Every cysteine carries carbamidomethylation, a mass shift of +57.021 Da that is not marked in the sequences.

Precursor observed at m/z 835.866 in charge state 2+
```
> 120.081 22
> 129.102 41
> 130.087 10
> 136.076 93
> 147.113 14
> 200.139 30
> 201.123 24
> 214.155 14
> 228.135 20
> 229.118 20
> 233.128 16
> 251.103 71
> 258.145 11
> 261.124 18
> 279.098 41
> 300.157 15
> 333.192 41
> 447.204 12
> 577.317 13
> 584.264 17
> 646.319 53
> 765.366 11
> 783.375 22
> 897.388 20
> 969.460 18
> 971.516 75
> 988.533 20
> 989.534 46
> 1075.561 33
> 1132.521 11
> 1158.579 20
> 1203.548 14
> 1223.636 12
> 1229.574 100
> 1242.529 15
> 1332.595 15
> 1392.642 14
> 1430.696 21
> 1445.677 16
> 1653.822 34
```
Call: DYYPYWHPTDWK - confident
Modifications: none
Elemental formula: C83H99N17O21
Intensity explained: 54%
Bonds covered: 8 of 11
Taxon: Nematostella vectensis
Observed mass: 1669.717 Da
Residues the ladder does not order: D1-Y2, P8-D10
What each peak is: 129.102: y1-H2O; 130.087: y1-NH3; 136.076: immonium Y; 147.113: y1; 233.128: YP-CO internal; 251.103: a2; 261.124: YP internal; 279.098: b2; 333.192: y2; 447.204: PYW internal; 584.264: PYWH internal; 646.319: y5; 765.366: y6-H2O; 783.375: y6; 969.460: y7; 1132.521: y8; 1229.574: y9; 1392.642: y10

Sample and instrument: Species sampled: Nematostella vectensis. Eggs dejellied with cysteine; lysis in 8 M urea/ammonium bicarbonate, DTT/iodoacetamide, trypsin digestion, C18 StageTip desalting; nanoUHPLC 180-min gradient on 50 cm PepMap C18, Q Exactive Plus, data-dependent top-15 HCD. Cleaved with trypsin. Fragment peaks have been charge-reduced to 1+ wherever their charge could be determined.